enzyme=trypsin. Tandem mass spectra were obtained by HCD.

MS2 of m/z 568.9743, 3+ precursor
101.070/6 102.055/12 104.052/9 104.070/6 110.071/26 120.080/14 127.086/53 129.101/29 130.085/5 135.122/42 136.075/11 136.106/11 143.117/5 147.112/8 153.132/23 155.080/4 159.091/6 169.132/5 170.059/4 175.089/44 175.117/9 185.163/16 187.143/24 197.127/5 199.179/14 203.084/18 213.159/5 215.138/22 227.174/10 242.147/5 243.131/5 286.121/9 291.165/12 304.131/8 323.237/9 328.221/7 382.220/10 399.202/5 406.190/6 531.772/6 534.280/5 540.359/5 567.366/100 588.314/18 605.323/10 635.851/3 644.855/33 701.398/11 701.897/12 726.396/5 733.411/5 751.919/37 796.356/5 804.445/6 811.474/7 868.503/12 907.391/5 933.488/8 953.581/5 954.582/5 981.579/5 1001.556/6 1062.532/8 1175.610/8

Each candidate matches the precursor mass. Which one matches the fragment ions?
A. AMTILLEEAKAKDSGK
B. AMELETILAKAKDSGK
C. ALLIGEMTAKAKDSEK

Option: A; peptide: AMTILLEEAKAKDSGK. Matching b and y ions: 17 for A, 9 for B and 1 for C.

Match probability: 0.99
Identified fragments: 102.055 is imm. E, 104.052 is imm. M, 129.101 is y(1)-H2O, 130.085 is y(1)-NH3, 147.112 is y(1), 175.089 is a(2), 203.084 is b(2), 286.121 is b(3)-H2O, 291.165 is y(3), 304.131 is b(3), 328.221 is int(TIL), 399.202 is b(4)-H2O, 406.190 is y(4), 531.772 is y(10)^2, 534.280 is y(5), 588.314 is y(11)^2, 605.323 is y(6), 635.851 is y(12)-H2O^2, 644.855 is y(12)^2, 701.398 is y(13)^2, 701.897 is y(13)^2 M+1, 733.411 is y(7), 751.919 is y(14)^2, 804.445 is y(8), 933.488 is y(9), 1062.532 is y(10), 1175.610 is y(11)